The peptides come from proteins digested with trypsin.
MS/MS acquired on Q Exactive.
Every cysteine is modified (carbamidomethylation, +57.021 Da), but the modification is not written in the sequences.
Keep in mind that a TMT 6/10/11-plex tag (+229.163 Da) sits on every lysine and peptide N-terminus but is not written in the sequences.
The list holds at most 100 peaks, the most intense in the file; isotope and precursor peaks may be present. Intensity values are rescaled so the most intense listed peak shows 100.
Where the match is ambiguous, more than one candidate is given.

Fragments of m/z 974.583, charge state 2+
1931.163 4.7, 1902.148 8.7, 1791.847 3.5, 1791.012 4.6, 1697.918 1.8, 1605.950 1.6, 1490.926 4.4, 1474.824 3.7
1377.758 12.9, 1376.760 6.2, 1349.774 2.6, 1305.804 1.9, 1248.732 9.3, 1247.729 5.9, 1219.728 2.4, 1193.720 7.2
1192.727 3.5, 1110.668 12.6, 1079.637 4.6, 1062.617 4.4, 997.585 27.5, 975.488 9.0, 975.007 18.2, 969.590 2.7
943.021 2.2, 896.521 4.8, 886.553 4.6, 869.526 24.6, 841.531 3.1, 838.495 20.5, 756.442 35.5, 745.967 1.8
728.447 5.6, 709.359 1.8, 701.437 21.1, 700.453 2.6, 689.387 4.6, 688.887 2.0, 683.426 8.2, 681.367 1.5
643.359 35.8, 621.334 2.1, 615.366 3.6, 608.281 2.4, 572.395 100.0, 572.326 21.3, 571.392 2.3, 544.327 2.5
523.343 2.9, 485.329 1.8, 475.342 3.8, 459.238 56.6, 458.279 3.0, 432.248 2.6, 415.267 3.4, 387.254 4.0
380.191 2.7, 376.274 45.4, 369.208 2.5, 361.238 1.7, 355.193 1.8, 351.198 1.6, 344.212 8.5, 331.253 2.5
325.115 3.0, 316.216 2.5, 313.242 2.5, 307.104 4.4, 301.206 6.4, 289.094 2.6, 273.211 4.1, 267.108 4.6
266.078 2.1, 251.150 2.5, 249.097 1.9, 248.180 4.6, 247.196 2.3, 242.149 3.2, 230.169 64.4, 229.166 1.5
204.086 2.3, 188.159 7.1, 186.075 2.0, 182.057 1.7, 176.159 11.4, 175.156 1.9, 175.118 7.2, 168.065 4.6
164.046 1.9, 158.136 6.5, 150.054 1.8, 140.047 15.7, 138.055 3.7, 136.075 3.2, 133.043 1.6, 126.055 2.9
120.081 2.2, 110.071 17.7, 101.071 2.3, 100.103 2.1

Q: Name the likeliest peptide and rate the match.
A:
#1 NDIALLQLHEPVK	99%

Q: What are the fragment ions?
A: y1 at 376.274, y2 at 475.342, y3 at 572.395, y4 at 701.437, y5 at 838.495, y7 at 1079.637, y8 at 1192.727, y9 at 1305.804, b1 at 344.212, b2 at 459.238, b3 at 572.326, b4 at 643.359, b5 at 756.442, b6 at 869.526, b7 at 997.585, b8 at 1110.668, b9 at 1247.729, b10 at 1376.760, b10^2 at 688.887, y4-H2O at 683.426, y7-NH3 at 1062.617, b9-H2O^2 at 615.366, a1 at 316.216, a3 at 544.327, a5 at 728.447, a6 at 841.531, a7 at 969.590, a9 at 1219.728, int LQ at 242.149, int HE-H2O at 249.097, int LH at 251.150, int HE at 267.108, int LHE at 380.191, Imm-Q at 101.071, Imm-H at 110.071, tag ion at 230.169

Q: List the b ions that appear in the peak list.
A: b1, b2, b3, b4, b5, b6, b7, b8, b9 and b10.